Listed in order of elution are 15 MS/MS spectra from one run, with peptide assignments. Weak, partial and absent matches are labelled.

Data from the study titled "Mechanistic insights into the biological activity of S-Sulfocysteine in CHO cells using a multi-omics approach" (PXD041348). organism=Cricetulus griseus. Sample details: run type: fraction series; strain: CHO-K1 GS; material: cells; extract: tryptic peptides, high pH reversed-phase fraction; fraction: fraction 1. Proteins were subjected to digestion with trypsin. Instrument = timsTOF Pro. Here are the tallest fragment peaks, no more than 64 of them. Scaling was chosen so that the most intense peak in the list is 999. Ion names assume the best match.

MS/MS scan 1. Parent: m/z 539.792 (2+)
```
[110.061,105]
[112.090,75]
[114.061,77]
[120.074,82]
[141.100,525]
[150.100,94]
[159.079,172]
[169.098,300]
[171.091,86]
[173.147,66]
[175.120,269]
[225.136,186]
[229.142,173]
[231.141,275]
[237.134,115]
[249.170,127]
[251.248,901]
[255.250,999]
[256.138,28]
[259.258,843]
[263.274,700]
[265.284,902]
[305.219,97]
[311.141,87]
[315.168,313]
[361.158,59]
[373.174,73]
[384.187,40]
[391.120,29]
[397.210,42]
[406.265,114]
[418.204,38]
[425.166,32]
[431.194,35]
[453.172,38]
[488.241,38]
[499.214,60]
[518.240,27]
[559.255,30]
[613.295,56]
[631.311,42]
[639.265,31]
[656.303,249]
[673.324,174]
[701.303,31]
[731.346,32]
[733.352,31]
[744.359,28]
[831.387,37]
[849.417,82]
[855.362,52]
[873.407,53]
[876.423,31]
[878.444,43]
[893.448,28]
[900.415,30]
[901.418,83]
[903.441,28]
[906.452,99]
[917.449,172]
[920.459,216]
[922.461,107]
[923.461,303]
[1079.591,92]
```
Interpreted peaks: no assignments
What it could be: unidentified
Precursor neutral mass: 1077.569 Da

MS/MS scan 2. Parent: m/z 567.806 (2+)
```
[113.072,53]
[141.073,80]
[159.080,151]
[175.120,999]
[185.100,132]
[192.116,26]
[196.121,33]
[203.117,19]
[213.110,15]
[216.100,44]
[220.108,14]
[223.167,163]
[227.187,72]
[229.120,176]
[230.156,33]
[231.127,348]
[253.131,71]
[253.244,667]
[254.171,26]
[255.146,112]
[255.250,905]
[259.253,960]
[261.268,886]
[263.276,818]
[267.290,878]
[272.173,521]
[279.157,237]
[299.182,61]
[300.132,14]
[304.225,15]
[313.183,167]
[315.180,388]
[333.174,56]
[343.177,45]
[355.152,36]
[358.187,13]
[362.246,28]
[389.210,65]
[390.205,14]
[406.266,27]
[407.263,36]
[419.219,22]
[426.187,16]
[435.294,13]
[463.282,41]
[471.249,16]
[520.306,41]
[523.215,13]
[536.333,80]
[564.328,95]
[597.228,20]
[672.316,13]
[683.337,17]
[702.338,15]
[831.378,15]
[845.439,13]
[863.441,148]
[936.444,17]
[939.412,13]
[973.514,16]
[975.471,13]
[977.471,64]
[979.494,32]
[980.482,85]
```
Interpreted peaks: 175.120 y1 | 272.173 y2 | 406.266 b1 | 463.282 b2 | 564.328 b3 | 863.441 b6 | 255.146 y2-17 | 845.439 b6-18 | 435.294 a2 | 536.333 a3
What it could be: {"[TMTpro]-TGTPSDPR": "low, 55%", "other": "low, 45%"}
Precursor neutral mass: 1133.597 Da

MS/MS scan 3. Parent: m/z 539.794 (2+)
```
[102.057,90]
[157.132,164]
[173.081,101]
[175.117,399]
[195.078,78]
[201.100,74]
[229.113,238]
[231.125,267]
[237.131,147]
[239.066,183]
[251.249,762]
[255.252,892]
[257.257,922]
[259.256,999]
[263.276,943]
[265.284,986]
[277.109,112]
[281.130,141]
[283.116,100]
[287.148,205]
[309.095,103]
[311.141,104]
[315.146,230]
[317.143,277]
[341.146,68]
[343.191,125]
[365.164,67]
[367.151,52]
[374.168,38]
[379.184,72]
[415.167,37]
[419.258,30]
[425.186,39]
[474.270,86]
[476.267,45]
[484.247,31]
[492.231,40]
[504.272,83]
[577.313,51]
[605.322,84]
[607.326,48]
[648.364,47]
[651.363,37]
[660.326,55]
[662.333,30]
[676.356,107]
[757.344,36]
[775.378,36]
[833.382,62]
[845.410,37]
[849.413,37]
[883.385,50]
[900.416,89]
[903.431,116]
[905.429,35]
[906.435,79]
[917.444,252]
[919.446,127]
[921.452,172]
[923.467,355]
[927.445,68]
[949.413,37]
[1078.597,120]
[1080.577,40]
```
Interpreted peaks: no assignments
What it could be: unknown
Precursor neutral mass: 1077.573 Da

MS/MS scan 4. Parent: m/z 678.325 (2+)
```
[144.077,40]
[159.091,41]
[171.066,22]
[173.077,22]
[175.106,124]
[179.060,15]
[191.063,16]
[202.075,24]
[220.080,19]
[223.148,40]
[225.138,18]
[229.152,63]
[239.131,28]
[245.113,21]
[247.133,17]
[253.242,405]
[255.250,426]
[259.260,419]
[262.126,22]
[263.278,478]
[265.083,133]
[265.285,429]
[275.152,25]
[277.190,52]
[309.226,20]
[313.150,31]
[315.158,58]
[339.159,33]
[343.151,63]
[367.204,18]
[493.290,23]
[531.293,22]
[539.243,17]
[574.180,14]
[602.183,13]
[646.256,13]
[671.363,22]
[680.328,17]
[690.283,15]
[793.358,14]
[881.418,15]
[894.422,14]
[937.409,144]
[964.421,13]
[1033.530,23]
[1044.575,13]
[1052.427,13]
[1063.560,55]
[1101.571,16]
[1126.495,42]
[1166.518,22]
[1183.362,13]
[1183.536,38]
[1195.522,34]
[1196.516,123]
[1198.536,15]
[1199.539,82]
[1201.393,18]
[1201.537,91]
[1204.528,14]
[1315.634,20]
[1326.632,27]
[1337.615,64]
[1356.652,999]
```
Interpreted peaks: no assignments
What it could be: none found
Precursor neutral mass: 1354.635 Da

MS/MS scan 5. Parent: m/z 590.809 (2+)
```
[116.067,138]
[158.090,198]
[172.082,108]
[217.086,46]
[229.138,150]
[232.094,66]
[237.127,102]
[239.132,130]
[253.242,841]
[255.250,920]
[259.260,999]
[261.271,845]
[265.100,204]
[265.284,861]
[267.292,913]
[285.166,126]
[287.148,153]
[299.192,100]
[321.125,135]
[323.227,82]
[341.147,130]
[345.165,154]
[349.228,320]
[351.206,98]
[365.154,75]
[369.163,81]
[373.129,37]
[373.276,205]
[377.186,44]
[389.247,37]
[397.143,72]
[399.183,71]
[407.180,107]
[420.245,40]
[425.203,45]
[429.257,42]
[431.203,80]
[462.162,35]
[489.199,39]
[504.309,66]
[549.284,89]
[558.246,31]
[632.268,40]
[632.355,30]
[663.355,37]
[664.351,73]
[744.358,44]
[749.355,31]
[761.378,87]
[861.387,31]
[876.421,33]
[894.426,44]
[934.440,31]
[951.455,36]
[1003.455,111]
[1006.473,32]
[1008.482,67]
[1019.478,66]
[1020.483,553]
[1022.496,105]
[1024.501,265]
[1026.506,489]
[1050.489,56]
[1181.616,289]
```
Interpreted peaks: no assignments
What it could be: unknown
Precursor neutral mass: 1179.603 Da

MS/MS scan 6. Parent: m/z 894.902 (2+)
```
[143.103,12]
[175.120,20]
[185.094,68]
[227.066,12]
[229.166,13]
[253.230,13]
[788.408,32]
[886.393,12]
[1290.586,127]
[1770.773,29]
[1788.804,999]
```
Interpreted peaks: 175.120 y1 | 788.408 y8 | 1290.586 y13 | 185.094 b2 | 886.393 p-17(2+) | 1788.804 p
What it could be: {"[Acetyl]-AAAQDGC[Carbamidomethyl]GLDSAAGNGRR": "low, 60%", "other": "low, 40%"}
Precursor neutral mass: 1787.789 Da

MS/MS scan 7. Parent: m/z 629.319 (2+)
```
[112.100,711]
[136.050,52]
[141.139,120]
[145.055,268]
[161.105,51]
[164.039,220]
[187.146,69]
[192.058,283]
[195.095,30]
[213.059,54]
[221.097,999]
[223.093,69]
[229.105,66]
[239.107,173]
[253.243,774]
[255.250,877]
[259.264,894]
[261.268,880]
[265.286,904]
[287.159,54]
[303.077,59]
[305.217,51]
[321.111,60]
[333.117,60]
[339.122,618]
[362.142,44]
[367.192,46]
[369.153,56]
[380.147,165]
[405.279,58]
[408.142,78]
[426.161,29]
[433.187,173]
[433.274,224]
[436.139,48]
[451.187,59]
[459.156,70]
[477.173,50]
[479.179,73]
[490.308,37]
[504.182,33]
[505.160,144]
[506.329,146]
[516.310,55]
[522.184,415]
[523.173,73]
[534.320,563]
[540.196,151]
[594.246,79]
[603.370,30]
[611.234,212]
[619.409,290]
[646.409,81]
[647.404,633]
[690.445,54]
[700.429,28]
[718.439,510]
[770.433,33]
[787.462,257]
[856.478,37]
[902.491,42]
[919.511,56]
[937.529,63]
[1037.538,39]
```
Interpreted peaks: no assignments
What it could be: no confident match
Precursor neutral mass: 1256.623 Da

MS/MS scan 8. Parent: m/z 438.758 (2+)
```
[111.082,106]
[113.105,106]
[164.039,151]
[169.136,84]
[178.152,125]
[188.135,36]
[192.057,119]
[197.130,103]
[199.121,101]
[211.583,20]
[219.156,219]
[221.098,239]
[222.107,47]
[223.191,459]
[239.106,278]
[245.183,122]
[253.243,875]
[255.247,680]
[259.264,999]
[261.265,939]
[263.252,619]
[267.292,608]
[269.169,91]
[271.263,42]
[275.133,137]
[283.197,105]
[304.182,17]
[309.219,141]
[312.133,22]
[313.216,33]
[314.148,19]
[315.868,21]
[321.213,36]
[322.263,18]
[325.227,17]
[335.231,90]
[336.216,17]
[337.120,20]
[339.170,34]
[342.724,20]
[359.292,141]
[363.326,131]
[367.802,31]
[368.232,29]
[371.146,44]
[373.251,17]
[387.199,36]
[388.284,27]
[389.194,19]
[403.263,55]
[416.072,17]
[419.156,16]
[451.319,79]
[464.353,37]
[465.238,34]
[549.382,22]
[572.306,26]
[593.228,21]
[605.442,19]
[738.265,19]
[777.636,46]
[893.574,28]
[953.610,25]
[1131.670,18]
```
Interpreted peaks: no assignments
What it could be: none found
Precursor neutral mass: 875.501 Da

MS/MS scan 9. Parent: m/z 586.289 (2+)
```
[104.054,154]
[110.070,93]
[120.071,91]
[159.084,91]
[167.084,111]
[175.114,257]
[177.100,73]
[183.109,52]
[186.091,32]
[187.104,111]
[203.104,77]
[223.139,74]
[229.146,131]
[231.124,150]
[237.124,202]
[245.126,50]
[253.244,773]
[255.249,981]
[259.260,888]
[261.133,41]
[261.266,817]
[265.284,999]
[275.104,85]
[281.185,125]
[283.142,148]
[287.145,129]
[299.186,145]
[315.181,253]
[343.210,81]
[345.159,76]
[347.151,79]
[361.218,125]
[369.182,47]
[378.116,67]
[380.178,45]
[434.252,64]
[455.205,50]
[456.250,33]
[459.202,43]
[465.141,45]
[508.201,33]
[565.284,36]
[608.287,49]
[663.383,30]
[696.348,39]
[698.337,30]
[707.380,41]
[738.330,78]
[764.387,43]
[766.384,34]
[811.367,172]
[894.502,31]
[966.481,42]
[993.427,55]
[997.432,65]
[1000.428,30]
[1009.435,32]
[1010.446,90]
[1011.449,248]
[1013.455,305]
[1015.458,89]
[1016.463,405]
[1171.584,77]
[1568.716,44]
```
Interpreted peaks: no assignments
What it could be: unidentified
Precursor neutral mass: 1170.563 Da

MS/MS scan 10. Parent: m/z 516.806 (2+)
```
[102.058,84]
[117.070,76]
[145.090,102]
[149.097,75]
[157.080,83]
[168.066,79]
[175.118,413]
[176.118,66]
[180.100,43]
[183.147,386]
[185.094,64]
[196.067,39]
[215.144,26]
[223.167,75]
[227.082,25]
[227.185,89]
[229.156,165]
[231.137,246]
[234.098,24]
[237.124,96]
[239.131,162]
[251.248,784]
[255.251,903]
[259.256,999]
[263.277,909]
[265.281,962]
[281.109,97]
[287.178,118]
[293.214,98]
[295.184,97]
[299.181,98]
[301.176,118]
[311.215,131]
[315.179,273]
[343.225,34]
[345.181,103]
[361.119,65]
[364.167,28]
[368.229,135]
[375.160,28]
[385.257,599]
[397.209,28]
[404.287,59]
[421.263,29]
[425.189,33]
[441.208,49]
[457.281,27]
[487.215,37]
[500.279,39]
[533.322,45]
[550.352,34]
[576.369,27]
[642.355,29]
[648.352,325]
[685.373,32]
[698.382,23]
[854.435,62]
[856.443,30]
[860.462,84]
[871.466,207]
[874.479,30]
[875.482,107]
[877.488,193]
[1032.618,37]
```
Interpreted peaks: no assignments
What it could be: no confident match
Precursor neutral mass: 1031.597 Da

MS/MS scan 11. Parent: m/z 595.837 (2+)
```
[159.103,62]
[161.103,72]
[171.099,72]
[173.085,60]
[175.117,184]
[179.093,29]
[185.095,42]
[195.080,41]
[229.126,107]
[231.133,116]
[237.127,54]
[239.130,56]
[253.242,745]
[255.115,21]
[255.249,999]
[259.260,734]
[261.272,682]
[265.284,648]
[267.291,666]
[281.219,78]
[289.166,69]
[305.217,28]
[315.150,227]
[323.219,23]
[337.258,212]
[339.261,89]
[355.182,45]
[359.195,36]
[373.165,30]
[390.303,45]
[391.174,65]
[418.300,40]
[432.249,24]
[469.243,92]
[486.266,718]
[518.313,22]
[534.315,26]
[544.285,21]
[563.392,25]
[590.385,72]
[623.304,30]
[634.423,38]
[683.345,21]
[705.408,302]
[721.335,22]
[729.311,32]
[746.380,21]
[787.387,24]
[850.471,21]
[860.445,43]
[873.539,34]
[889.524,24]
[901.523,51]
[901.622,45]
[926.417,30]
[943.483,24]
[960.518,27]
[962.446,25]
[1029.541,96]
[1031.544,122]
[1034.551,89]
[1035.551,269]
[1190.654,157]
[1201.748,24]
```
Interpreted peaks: 175.117 y1 | 486.266 y4 | 418.300 b1 | 590.385 b3 | 705.408 b4 | 901.523 b6 | 469.243 y4-17 | 390.303 a1 | 873.539 a6
What it could be: {"[TMTpro]-LTADPVDR": "low, 55%", "other": "low, 45%"}
Precursor neutral mass: 1189.659 Da

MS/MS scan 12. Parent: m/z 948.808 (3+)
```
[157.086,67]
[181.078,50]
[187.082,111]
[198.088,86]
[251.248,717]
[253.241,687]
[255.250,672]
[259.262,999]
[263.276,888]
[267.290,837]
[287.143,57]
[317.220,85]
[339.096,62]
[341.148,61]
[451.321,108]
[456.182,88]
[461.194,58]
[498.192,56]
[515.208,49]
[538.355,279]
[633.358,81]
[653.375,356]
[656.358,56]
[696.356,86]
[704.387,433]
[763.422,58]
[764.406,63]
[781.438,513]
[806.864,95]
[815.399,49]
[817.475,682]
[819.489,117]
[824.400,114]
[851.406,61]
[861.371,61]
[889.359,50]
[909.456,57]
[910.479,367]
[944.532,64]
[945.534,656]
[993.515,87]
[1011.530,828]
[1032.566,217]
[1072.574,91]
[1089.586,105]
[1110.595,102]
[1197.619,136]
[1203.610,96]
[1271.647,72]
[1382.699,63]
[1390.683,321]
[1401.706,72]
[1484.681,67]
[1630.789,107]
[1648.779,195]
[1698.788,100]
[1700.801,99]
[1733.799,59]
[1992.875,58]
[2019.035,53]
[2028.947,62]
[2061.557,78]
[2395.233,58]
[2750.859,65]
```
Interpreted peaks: no assignments
What it could be: none found
Precursor neutral mass: 2843.402 Da

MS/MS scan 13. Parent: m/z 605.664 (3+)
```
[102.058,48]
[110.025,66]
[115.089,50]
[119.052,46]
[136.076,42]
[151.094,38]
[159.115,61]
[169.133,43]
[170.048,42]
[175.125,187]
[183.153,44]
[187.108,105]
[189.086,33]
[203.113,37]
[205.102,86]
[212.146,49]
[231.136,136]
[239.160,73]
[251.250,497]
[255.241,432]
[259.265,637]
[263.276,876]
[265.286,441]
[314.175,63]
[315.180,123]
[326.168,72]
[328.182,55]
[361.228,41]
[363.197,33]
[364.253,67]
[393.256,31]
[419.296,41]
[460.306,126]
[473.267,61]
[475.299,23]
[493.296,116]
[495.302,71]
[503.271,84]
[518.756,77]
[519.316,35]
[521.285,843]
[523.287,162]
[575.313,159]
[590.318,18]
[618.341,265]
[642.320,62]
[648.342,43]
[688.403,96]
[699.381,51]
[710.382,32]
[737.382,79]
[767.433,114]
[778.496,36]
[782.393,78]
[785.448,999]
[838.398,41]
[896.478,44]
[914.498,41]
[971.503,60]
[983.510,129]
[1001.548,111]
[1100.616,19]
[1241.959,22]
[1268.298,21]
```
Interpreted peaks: 575.313 y5 | 688.403 y6 | 785.448 y7 | 914.498 y8 | 1100.616 y10 | 521.285 b2 | 618.341 b3 | 767.433 y7-18 | 896.478 y8-18 | 983.510 y9-18 | 590.318 y11-18(2+) | 503.271 b2-18 | 364.253 a1 | 493.296 a2 | 326.168 internal-PLD
What it could be: {"[TMTpro]-SEPPVSEPLDVVSR": "fairly high, 90%"}
Formula: C73[13C]7H132N18[15N]2O27
Explained intensity: 35%
Precursor neutral mass: 1813.970 Da

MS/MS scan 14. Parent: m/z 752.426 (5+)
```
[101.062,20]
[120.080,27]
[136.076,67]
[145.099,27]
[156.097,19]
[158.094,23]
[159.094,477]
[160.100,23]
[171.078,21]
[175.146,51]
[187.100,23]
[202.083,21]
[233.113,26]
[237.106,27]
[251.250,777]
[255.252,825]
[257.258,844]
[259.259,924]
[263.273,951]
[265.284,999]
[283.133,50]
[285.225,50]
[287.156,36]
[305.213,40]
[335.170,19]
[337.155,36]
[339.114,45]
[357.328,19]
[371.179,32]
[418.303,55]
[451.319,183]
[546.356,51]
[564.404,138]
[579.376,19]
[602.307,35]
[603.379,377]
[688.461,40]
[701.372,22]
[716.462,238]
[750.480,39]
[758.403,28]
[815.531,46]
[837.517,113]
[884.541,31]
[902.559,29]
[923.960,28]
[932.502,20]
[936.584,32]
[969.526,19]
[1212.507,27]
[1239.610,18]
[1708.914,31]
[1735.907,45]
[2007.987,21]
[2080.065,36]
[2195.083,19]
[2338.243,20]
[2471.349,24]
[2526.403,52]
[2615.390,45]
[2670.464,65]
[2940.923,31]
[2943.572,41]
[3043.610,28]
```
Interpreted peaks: no assignments
What it could be: no reliable match
Precursor neutral mass: 3757.094 Da

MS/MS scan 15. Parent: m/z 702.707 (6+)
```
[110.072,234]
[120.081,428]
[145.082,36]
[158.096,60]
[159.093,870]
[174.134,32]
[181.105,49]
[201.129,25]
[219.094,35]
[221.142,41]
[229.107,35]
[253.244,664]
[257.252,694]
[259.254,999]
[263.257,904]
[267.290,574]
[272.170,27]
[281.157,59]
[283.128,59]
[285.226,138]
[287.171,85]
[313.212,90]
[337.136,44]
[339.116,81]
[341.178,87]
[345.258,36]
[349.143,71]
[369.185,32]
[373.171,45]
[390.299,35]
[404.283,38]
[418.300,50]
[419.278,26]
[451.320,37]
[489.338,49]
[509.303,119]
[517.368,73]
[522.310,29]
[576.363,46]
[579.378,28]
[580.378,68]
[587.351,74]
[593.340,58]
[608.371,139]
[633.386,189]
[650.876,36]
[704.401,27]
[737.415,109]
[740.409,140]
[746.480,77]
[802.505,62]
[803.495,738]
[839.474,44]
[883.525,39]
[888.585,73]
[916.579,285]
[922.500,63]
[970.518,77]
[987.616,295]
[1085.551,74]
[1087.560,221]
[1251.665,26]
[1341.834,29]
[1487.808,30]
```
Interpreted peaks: no assignments
What it could be: not identified
Precursor neutral mass: 4210.198 Da
Seems to contain ions of: [TMTpro]-FGVEQGVDMVFASFIR, 3+, precursor 702.70. Ions: 509.303 b2 | 593.340 y5 | 608.371 b3 | 737.415 b4 | 740.409 y6 | 839.474 y7 | 922.500 b6 | 970.518 y8 | 1085.551 y9